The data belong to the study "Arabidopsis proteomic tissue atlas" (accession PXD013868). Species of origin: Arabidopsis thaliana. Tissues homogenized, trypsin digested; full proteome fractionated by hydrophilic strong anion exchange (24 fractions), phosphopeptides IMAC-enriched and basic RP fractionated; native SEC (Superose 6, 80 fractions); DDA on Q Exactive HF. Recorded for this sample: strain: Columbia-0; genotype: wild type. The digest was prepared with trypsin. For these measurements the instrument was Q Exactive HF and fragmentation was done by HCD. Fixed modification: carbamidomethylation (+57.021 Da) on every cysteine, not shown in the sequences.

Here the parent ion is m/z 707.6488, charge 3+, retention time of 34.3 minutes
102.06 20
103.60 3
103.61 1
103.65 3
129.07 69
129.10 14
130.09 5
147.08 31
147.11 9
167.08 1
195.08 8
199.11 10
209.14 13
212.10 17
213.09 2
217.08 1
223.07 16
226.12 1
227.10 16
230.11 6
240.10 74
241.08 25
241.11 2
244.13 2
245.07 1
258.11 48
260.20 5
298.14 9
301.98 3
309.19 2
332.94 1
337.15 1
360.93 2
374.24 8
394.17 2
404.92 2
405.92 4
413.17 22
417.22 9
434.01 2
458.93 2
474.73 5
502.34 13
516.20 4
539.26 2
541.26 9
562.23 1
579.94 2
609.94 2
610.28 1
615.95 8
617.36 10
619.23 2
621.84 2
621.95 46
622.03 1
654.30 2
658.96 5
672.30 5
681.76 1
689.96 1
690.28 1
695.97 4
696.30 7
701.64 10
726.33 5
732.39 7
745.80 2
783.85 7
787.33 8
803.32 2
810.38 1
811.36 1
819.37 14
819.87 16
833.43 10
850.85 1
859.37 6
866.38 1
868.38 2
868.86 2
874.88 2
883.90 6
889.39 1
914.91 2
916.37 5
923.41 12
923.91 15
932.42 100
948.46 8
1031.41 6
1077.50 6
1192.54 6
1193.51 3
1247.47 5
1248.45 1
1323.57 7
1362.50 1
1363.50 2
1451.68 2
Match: EQPEADKMDEDTDDKNLK
Chance of being right: 99%
Modified residues: none
Formula: C85H137N23O38S
Theoretical neutral mass: 2119.9216 Da
Observed mass: 2119.925 Da
Interpreted peaks: {"a(1)": 102.06, "y(1)-H2O": 129.10, "y(1)-NH3": 130.09, "y(1)": 147.11, "internal PE-CO": 199.11, "internal DT": 217.08, "internal QP": 226.12, "internal PE": 227.10, "a(2)": 230.11, "b(2)-H2O": 240.10, "b(2)-NH3": 241.08, "internal DK": 244.13, "internal DE": 245.07, "b(2)": 258.11, "y(2)": 260.20, "internal PEA": 298.14, "y(5)++": 309.19, "b(3)-H2O": 337.15, "y(3)": 374.24, "internal PEAD": 413.17, "y(7)++": 417.22, "y(8)++": 474.73, "y(4)": 502.34, "y(9)++": 539.26, "internal PEADK": 541.26, "y(5)": 617.36, "y(16)+++": 621.95, "internal PEADKM": 672.30, "p-H2O+++": 701.64, "y(12)++": 726.33, "y(6)": 732.39, "y(13)++": 783.85, "y(14)++": 819.37, "y(14)++ M+1": 819.87, "y(7)": 833.43, "y(15)-H2O++": 874.88, "y(15)++": 883.90, "y(16)-H2O++": 923.41, "y(16)-NH3++": 923.91, "y(16)++": 932.42, "y(8)": 948.46, "y(9)": 1077.50, "y(10)": 1192.54, "y(11)": 1323.57, "y(12)": 1451.68}